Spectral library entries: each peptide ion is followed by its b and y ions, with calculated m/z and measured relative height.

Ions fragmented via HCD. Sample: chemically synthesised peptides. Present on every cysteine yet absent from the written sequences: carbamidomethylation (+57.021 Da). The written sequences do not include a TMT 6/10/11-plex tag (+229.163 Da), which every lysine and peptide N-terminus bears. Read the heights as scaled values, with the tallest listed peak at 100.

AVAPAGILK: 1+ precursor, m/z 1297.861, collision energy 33
301.207/14 <b1>;376.276/36 <y1>;400.276/31 <b2>;471.313/57 <b3>;489.360/26 <y2>;
568.366/5 <b4>;602.444/7 <y3>;639.403/14 <b5>;659.465/18 <y4>;696.424/23 <b6>;
730.502/2 <y5>;809.508/36 <b7>;827.555/100 <y6>;898.592/36 <y7>;922.592/25 <b8>;
997.661/15 <y8>

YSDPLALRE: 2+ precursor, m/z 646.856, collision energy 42
148.060/1 <y1>;304.162/6 <y2>;393.234/14 <b1>;417.246/3 <y3>;480.266/12 <b2>;
488.283/3 <y4>;573.329/1 <b8(2+)>;595.292/92 <b3>;601.367/2 <y5>;692.345/14 <b4>;
698.420/100 <y6>;805.429/12 <b5>;876.466/9 <b6>;900.479/2 <y8>;989.551/2 <b7>

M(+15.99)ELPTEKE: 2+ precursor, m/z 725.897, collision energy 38
377.206/8 <b1>;416.734/4 <y5(2+)>;505.318/26 <y2>;506.248/21 <b2>;619.332/18 <b3>;
634.361/11 <y3>;652.370/7 <b7(2+)>;735.409/7 <y4>;832.461/100 <y5>;945.545/24 <y6>;
1074.588/16 <y7>

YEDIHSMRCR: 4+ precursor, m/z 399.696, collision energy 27
175.119/3 <y1>;282.799/39 <y6(3+)>;311.649/2 <y4(2+)>;320.494/69 <y7(3+)>;335.150/2 <y2>;
355.165/48 <y5(2+)>;358.836/3 <y8(3+)>;393.234/12 <b1>;423.695/100 <y6(2+)>;444.227/1 <b5(2+)>;
480.237/11 <y7(2+)>;522.276/11 <b2>;537.750/9 <y8(2+)>;602.271/4 <y9(2+)>;637.303/79 <b3>;
750.387/7 <b4>

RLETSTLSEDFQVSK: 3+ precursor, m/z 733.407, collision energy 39
193.639/2 <b1(2+)>;232.158/2 <y2(2+)>;314.703/5 <b3(2+)>;365.226/2 <b4(2+)>;376.276/31 <y1>;
386.271/6 <b1>;408.742/6 <b5(2+)>;459.266/20 <b6(2+)>;463.308/100 <y2>;499.355/1 <b2>;
515.808/15 <b7(2+)>;559.324/13 <b8(2+)>;562.376/55 <y3>;623.846/10 <b9(2+)>;628.398/5 <b3>;
681.359/71 <b10(2+)>;690.435/16 <y4>;729.446/2 <b4>;754.893/6 <b11(2+)>;816.478/2 <b5>;
818.923/5 <b12(2+)>;837.503/7 <y5>;917.525/8 <b6>;952.530/4 <y6>;1030.609/3 <b7>;
1117.641/2 <b8>;1168.605/1 <y8>;1246.684/2 <b9>;1361.711/8 <b10>

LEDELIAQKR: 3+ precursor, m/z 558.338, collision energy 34
175.119/30 <y1>;266.692/3 <y2(2+)>;330.721/3 <y3(2+)>;343.254/12 <b1>;366.240/6 <y4(2+)>;
422.782/4 <y5(2+)>;472.297/8 <b2>;479.324/52 <y6(2+)>;532.377/1 <y2>;543.845/100 <y7(2+)>;
587.324/47 <b3>;601.359/15 <y8(2+)>;660.435/2 <y3>;665.880/19 <y9(2+)>;716.366/31 <b4>;
731.473/4 <y4>;749.948/27 <b9(2+)>;829.450/27 <b5>;844.557/2 <y5>;942.535/6 <b6>;
1013.572/2 <b7>;1141.630/1 <b8>

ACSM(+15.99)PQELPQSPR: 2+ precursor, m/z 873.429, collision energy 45
175.119/34 <y1>;272.172/50 <y2>;301.207/100 <b1>;359.204/19 <y3>;461.238/65 <b2>;
487.262/4 <y4>;548.270/76 <b3>;584.315/57 <y5>;695.305/15 <b4>;697.399/47 <y6>;
826.442/7 <y7>;920.417/1 <b6>;954.500/3 <y8>;1051.553/25 <y9>

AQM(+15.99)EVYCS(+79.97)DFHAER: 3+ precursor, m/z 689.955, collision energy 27
175.119/22 <y1>;256.632/19 <y4(2+)>;301.207/4 <b1>;304.162/12 <y2>;330.167/19 <y5(2+)>;
375.199/32 <y3>;387.680/12 <y6(2+)>;429.266/21 <b2>;471.179/9 <y7(2+)>;512.258/20 <y4>;
551.195/11 <y8(2+)>;576.301/19 <b3>;632.726/32 <y9(2+)>;659.326/15 <y5>;682.260/8 <y10(2+)>;
705.344/100 <b4>;774.353/7 <y6>;804.412/76 <b5>;847.333/6 <b11(2+)>;882.852/4 <b12(2+)>;
941.351/10 <y7>;967.476/24 <b6>;1101.382/8 <y8>;1264.445/7 <y9>